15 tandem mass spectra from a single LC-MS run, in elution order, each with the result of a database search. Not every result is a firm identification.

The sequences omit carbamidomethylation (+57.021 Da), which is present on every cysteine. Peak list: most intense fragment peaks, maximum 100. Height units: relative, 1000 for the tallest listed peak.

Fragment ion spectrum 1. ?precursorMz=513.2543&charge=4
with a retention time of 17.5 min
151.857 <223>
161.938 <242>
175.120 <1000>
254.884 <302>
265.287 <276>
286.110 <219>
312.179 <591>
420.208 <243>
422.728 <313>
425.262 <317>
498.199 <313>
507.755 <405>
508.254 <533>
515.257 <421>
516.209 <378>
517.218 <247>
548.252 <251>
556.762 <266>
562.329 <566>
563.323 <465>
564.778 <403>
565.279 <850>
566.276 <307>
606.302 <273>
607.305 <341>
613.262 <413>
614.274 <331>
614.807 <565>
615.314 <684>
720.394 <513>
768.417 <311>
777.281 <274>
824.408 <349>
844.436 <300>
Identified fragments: 175.12 (y1); 312.18 (y2); 425.26 (y3); 562.33 (y4); 507.76 (y9 2+); 564.78 (y10 2+); 516.21 (b5); 613.26 (b6); 498.20 (b5-H2O)
Best candidate: TNGQDPPLVNGNGSHHLHR (confidence 90%)
Calculated mass: 2048.9889 Da; Precursor mass error: -0.4 ppm; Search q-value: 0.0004

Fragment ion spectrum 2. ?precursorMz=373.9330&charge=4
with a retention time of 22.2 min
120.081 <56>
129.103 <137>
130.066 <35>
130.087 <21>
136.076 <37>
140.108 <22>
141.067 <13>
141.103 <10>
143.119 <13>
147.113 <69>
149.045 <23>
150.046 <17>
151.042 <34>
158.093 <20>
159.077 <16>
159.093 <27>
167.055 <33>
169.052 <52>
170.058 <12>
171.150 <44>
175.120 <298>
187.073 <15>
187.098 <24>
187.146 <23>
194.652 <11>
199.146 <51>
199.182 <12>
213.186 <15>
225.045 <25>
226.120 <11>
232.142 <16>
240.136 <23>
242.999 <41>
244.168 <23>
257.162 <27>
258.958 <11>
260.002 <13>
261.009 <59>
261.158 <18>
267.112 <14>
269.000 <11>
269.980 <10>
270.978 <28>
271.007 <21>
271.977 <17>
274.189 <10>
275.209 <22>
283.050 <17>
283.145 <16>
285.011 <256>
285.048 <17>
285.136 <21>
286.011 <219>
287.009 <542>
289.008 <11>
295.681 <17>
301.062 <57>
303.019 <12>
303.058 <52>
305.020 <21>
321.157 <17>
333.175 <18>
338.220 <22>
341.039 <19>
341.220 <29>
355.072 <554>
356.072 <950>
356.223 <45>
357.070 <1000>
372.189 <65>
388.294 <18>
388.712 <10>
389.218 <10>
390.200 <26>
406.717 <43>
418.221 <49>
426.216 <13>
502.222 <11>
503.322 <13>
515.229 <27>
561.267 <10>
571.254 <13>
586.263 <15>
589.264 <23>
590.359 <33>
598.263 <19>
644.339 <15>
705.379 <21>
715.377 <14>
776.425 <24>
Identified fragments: 147.11 (y1); 275.21 (y2); 388.29 (y3); 194.65 (y3 2+); 503.32 (y4); 590.36 (y5); 295.68 (y5 2+); 705.38 (y6); 776.43 (y7); 388.71 (y7 2+); 586.26 (b5); 129.10 (y1-H2O); 130.09 (y1-NH3); 120.08 (immonium F)
Best candidate: AFHETMADSDLKK (confidence 90%)
Calculated mass: 1491.7028 Da; Precursor mass error: +0.1 ppm; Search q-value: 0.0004

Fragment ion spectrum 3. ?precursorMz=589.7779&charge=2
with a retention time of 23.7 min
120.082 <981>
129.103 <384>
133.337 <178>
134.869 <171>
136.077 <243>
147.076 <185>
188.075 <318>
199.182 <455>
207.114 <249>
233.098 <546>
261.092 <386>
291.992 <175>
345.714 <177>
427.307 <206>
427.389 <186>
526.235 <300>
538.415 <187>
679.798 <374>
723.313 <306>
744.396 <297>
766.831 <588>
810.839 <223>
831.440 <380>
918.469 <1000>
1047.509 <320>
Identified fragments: 744.40 (y7); 831.44 (y8); 918.47 (y9); 1047.51 (y10); 261.09 (b2); 233.10 (a2)
Best candidate: MESSAENVVGR (confidence 90%)
Calculated mass: 1177.5397 Da; Precursor mass error: +1.3 ppm; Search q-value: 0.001

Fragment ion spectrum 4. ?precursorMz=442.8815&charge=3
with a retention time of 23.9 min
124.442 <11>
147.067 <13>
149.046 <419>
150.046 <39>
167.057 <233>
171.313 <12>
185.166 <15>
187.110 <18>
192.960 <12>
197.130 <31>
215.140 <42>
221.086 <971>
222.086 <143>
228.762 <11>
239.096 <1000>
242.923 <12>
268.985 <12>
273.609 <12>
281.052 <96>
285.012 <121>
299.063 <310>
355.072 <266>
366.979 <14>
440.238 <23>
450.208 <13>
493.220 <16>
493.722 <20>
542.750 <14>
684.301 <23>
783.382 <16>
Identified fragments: 440.24 (y3); 684.30 (y5); 783.38 (y6); 493.22 (y8 2+); 542.75 (y9 2+); 215.14 (a2); 493.72 (y8 2+ isotope)
Best candidate: EIVSDVEDHQR (confidence 90%)
Calculated mass: 1325.6212 Da; Precursor mass error: +1.1 ppm; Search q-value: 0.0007

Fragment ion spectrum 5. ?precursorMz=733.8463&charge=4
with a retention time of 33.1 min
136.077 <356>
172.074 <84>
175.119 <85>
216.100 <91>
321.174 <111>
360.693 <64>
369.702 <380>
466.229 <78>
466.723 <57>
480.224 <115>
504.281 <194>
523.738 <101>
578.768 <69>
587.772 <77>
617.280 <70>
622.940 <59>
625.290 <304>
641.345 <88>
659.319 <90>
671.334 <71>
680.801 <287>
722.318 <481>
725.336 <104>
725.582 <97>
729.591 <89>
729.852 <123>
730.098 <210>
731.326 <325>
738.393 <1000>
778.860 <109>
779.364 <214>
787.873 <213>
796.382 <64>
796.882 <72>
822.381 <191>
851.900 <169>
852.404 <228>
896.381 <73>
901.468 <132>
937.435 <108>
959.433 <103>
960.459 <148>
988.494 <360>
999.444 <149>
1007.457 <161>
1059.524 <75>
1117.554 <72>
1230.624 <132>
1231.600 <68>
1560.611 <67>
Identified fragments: 175.12 (y1); 504.28 (y4); 641.35 (y5); 321.17 (y5 2+); 738.39 (y6); 369.70 (y6 2+); 901.47 (y7); 988.49 (y8); 1059.52 (y9); 659.32 (b6); 822.38 (b7); 959.43 (b8); 480.22 (b8 2+); 523.74 (b9 2+); 587.77 (b10 2+); 680.80 (b12 2+); 731.33 (b13 2+); 787.87 (b14 2+); 851.90 (b15 2+); 937.44 (b17 2+); 625.29 (b17 3+); 360.69 (y6-H2O 2+); 578.77 (b10-H2O 2+); 722.32 (b13-H2O 2+); 778.86 (b14-H2O 2+); 779.36 (b14-NH3 2+); 1007.46 (b19-H2O 2+); 729.59 (p-NH3 4+); 172.07 (internal NG); 216.10 (internal SQ); 136.08 (immonium Y); 852.40 (b15 2+ isotope)
Best candidate: SRGTEQYHSQGETLQNGASYPHSLER (confidence 99%)
Calculated mass: 2931.3496 Da; Precursor mass error: +2.2 ppm; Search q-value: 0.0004

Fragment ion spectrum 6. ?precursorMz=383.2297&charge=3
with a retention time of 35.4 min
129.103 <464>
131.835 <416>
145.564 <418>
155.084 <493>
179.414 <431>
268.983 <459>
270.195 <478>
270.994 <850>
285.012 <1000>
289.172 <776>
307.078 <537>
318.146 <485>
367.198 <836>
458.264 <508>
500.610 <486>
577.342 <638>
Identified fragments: 577.34 (y5); 289.17 (y5 2+); 458.26 (b4); 129.10 (y1-H2O); 318.15 (internal PGY)
Best candidate: KVTELPGYIK (confidence 60%)

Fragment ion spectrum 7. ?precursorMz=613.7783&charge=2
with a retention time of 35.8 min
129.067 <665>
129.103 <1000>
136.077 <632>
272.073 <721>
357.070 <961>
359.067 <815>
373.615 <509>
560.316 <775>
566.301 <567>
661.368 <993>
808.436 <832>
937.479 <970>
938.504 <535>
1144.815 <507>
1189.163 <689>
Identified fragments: 560.32 (y5); 661.37 (y6); 808.44 (y7); 937.48 (y8); 272.07 (b2-H2O)
Best candidate: ECEFTSANLR (confidence 90%)
Calculated mass: 1225.5397 Da; Precursor mass error: +1.9 ppm; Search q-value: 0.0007

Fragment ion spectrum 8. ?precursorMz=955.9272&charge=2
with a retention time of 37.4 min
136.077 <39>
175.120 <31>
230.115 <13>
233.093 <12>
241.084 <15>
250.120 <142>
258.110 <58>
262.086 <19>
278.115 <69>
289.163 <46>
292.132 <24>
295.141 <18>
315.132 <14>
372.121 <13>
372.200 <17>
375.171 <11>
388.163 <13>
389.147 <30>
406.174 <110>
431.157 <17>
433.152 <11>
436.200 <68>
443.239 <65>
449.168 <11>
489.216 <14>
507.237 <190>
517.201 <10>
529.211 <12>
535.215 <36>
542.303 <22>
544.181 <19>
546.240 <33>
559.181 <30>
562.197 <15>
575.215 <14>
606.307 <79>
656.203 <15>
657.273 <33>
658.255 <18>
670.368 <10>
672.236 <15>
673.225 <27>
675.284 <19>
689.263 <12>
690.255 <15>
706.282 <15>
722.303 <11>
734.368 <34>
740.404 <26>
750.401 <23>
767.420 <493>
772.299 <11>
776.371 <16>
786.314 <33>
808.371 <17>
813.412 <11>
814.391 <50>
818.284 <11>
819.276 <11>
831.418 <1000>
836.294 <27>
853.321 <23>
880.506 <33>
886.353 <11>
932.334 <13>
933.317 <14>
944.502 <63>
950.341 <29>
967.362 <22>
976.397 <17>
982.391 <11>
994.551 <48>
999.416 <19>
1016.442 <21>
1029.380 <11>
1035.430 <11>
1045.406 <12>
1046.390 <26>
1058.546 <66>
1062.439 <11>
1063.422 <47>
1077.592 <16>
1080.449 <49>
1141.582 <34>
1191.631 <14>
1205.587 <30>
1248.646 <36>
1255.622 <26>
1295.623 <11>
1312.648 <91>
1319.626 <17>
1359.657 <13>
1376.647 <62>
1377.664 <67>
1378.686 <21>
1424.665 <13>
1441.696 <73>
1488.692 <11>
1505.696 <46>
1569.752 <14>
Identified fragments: 175.12 (y1); 289.16 (y2); 436.20 (y3); 507.24 (y4); 606.31 (y5); 734.37 (y6); 831.42 (y7); 944.50 (y8); 1058.55 (y9); 1205.59 (y10); 1319.63 (y11); 1376.65 (y12); 1505.70 (y13); 278.12 (b2); 406.17 (b3); 535.22 (b4); 706.28 (b6); 853.32 (b7); 967.36 (b8); 1080.45 (b9); 372.20 (y3-CH4SO); 443.24 (y4-CH4SO); 670.37 (y6-CH4SO); 767.42 (y7-CH4SO); 814.39 (y7-NH3); 880.51 (y8-CH4SO); 994.55 (y9-CH4SO); 1141.58 (y10-CH4SO); 1255.62 (y11-CH4SO); 1312.65 (y12-CH4SO); 1441.70 (y13-CH4SO); 1569.75 (y14-CH4SO); 808.37 (y14-H2O 2+); 388.16 (b3-H2O); 389.15 (b3-NH3); 575.22 (b5-NH3); 689.26 (b6-NH3); 836.29 (b7-NH3); 950.34 (b8-NH3); 1016.44 (b9-CH4SO); 1062.44 (b9-H2O); 1063.42 (b9-NH3); 250.12 (a2); 230.12 (internal QE-CO); 258.11 (internal QE); 262.09 (internal NM[Oxidation]); 292.13 (internal YQ); 315.13 (internal QEG); 375.17 (internal M[Oxidation]NI); 433.15 (internal GNM[Oxidation]N); 489.22 (internal NM[Oxidation]NI); 136.08 (immonium Y)
Best candidate: NYQEGNM[Oxidation]NIPQVAM[Oxidation]NR (confidence 99%)
Calculated mass: 1909.8411 Da; Precursor mass error: -0.6 ppm; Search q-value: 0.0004

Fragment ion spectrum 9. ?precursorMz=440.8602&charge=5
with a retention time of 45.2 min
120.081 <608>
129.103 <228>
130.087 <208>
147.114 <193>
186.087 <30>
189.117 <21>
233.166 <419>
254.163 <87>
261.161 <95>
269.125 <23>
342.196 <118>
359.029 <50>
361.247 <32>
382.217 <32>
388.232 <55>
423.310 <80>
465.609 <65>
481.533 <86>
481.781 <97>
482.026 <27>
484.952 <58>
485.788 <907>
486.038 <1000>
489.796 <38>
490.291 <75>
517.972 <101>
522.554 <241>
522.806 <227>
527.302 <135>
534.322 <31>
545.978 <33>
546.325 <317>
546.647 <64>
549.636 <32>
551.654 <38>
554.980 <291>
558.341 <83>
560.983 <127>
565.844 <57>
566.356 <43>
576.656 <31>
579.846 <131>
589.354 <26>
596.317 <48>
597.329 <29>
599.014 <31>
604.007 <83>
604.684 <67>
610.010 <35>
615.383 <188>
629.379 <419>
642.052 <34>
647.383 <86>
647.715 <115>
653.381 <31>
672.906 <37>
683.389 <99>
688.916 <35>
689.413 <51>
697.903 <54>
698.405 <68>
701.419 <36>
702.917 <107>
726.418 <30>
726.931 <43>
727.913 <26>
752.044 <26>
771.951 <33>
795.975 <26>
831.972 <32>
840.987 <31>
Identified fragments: 147.11 (y1); 361.25 (y3); 546.33 (y5); 683.39 (y6); 342.20 (y6 2+); 489.80 (y9 2+); 672.91 (y12 2+); 701.42 (y13 2+); 647.38 (y18 3+); 261.16 (b2); 647.72 (b18 3+); 129.10 (y1-H2O); 130.09 (y1-NH3); 615.38 (y11-H2O 2+); 233.17 (a2); 596.32 (internal PRPTSG); 120.08 (immonium F)
Best candidate: IFPRPTSGPLRPVVHGQTLK (confidence 90%)
Calculated mass: 2199.2640 Da; Precursor mass error: +0.3 ppm; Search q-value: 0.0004

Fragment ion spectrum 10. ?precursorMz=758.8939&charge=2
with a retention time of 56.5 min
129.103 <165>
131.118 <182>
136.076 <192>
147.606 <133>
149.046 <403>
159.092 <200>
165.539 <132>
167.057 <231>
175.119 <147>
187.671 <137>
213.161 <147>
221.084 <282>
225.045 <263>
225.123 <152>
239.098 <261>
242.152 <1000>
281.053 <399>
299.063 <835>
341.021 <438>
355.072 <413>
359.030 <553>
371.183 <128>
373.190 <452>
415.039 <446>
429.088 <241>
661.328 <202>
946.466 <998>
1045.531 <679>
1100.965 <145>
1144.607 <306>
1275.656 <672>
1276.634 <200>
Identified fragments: 175.12 (y1); 661.33 (y6); 946.47 (y9); 1045.53 (y10); 1144.61 (y11); 1275.66 (y12); 242.15 (b2); 373.19 (b3); 225.12 (b2-NH3)
Best candidate: IQMVVGDIATQGER (confidence 90%)
Calculated mass: 1515.7715 Da; Precursor mass error: +1.1 ppm; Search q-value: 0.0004

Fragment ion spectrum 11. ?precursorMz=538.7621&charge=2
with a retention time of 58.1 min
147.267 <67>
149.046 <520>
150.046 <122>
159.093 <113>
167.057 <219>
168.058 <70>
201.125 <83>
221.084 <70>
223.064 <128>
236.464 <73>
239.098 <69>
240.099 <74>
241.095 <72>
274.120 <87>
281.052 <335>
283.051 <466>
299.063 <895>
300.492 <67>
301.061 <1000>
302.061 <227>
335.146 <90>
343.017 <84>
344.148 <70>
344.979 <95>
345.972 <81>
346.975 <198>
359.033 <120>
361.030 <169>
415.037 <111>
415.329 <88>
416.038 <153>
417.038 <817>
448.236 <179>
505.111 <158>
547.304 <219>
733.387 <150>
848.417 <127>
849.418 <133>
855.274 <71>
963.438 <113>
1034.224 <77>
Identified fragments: 335.15 (y2); 448.24 (y3); 547.30 (y4); 733.39 (y5); 848.42 (y6); 963.44 (y7); 344.15 (b3); 201.13 (a2); 159.09 (immonium W); 849.42 (y6 isotope)
Best candidate: LDDWVLCR (confidence 90%)
Calculated mass: 1075.5121 Da; Precursor mass error: -2.2 ppm; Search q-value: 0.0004

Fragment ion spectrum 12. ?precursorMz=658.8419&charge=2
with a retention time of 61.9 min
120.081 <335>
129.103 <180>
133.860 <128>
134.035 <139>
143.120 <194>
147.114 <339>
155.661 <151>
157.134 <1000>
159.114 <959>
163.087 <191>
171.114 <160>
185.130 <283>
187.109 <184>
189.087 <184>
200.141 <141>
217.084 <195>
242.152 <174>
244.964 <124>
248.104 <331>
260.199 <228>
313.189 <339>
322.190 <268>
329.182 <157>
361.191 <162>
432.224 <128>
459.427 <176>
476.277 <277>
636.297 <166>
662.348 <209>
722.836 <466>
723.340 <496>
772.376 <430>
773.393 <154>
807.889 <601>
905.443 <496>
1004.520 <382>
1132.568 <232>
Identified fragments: 147.11 (y1); 260.20 (y2); 476.28 (y4); 662.35 (y5); 905.44 (y7); 1004.52 (y8); 1132.57 (y9); 185.13 (b2); 313.19 (b3); 129.10 (y1-H2O); 773.39 (y6-NH3); 157.13 (a2)
Best candidate: AIQVDQWTDIK (confidence 90%)
Calculated mass: 1315.6772 Da; Precursor mass error: -6.0 ppm; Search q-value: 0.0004

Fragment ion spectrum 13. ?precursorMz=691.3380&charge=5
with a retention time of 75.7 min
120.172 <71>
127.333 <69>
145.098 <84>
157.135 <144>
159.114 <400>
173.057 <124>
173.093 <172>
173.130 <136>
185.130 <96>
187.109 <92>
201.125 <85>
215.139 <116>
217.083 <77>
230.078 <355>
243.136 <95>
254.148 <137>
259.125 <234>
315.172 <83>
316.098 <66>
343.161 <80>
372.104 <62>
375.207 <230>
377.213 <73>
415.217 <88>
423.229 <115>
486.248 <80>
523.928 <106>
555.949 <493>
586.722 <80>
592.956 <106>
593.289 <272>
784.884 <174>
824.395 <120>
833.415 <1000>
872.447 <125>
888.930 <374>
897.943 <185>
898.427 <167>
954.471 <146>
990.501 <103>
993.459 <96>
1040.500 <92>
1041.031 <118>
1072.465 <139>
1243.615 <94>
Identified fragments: 375.21 (y3); 993.46 (y9); 1243.62 (y11); 784.88 (y14 2+); 833.42 (y15 2+); 555.95 (y15 3+); 897.94 (y16 2+); 954.47 (y17 2+); 1040.50 (y19 2+); 173.06 (b2); 230.08 (b3); 343.16 (b4); 824.40 (y15-H2O 2+); 888.93 (y16-H2O 2+); 1072.47 (b13-H2O); 145.10 (internal TA-CO); 157.14 (internal LA-CO); 173.09 (internal TA); 173.13 (internal SL-CO); 185.13 (internal LA); 201.13 (internal SL); 215.14 (internal IE-CO); 243.14 (internal IE); 415.22 (internal TAIE)
Best candidate: DGGLGADGTATSSLAVTAIEPPLDHLAGSHHEPMK (confidence 90%)
Calculated mass: 3451.6678 Da; Precursor mass error: -4.1 ppm; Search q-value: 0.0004

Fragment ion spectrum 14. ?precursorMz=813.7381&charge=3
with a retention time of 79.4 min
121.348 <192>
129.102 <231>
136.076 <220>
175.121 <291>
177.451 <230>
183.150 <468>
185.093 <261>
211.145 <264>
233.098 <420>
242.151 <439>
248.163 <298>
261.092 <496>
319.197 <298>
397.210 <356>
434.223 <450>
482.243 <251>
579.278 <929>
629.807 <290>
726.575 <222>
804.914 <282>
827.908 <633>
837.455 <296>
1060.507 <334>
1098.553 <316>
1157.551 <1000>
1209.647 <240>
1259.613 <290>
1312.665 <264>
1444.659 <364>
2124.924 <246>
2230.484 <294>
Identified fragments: 175.12 (y1); 1060.51 (y9); 1157.55 (y10); 579.28 (y10 2+); 629.81 (y11 2+); 1444.66 (y13); 827.91 (y15 2+); 261.09 (b2); 233.10 (a2); 183.15 (internal LP-CO); 211.15 (internal LP); 242.15 (internal IQ); 397.21 (internal PIAD)
Best candidate: EMIQLGLPIADTPPDDDSIKDR (confidence 90%)
Calculated mass: 2438.1999 Da; Precursor mass error: -3.0 ppm; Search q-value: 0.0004

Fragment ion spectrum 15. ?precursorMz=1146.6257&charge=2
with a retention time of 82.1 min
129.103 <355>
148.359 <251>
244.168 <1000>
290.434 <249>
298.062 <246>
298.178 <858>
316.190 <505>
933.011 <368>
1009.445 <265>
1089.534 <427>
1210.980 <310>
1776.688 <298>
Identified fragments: 244.17 (y2); 1089.53 (y9); 316.19 (b3); 129.10 (y1-H2O); 298.18 (b3-H2O)
Best candidate: TLTIPITNVIHPEYEEVVPK (confidence 60%)

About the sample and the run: organism=Arabidopsis thaliana. Protease for the digest: trypsin. Tandem mass spectra were obtained on Orbitrap Exploris 480 by means of HCD fragmentation.